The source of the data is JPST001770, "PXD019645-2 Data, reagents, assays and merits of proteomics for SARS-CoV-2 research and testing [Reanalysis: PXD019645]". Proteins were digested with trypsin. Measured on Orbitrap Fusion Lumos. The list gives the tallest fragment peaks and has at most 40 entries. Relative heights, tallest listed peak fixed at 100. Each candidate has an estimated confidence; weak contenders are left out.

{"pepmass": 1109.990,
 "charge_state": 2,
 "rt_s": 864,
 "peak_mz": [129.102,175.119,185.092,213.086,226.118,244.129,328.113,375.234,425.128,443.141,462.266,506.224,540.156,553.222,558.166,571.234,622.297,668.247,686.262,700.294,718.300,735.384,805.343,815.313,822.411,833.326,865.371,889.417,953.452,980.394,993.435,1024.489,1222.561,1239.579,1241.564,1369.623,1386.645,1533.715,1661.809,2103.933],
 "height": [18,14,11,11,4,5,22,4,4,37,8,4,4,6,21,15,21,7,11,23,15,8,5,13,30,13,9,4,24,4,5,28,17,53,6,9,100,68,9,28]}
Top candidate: DPDDDKFFQSAMSIC[+57.0215]SSLR (prob. 99%)
Modifications: carbamidomethylation on C15
Formula: C93H143N25O34S2
Bond coverage: 16 of 18
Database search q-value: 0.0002
Marked peaks:
175.12 y1
185.09 a2
213.09 b2
244.13 int DK
328.11 b3
375.23 y3
425.13 b4-18
443.14 b4
462.27 y4
506.22 int DDKF
540.16 b5-18
558.17 b5
571.23 int PDDDK
622.30 y5
668.25 b6-18
686.26 b6
718.30 int PDDDKF
735.38 y6
815.31 b7-18
822.41 y7
833.33 b7
953.45 y8
980.39 b8
1024.49 y9
1222.56 y11-17
1239.58 y11
1369.62 y12-17
1386.65 y12
1533.72 y13
1661.81 y14
2103.93 y18